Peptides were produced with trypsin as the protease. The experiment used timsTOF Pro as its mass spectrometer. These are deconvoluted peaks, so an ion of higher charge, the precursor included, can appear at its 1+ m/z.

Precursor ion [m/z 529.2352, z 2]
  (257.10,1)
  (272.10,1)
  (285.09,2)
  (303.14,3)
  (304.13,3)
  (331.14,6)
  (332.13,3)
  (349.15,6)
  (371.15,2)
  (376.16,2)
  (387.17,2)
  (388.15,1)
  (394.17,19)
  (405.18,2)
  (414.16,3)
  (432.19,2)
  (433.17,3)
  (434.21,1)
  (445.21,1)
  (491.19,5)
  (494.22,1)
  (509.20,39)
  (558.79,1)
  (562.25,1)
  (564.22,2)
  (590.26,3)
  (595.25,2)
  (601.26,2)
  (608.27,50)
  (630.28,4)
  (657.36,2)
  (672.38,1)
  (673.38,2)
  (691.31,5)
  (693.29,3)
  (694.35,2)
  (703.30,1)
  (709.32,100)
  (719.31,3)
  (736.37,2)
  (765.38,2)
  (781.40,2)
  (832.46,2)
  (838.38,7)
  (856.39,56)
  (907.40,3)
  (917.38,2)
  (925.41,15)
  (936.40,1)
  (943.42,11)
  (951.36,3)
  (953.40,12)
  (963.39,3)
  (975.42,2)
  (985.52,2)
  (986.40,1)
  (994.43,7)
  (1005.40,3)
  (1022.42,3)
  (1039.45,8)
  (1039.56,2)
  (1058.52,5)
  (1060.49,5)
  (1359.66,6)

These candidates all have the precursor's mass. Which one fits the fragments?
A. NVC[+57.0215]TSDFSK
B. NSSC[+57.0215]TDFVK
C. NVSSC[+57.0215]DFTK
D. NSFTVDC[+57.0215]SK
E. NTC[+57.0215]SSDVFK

D; NSFTVDC[+57.0215]SK. Matched b and y fragment ions: 1 for A, 2 for B, 1 for C, 7 for D and 1 for E.

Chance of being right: 0.99
Peak labels:
ion	m/z
y3	394.17
y4	509.20
y5	608.27
y6	709.32
y7	856.39
y8	943.42
b3	349.15
y3-H2O	376.16
y4-H2O	491.19
y5-H2O	590.26
y6-H2O	691.31
y7-H2O	838.38
y8-H2O	925.41
b3-H2O	331.14
b3-NH3	332.13
b4-H2O	432.19
b4-NH3	433.17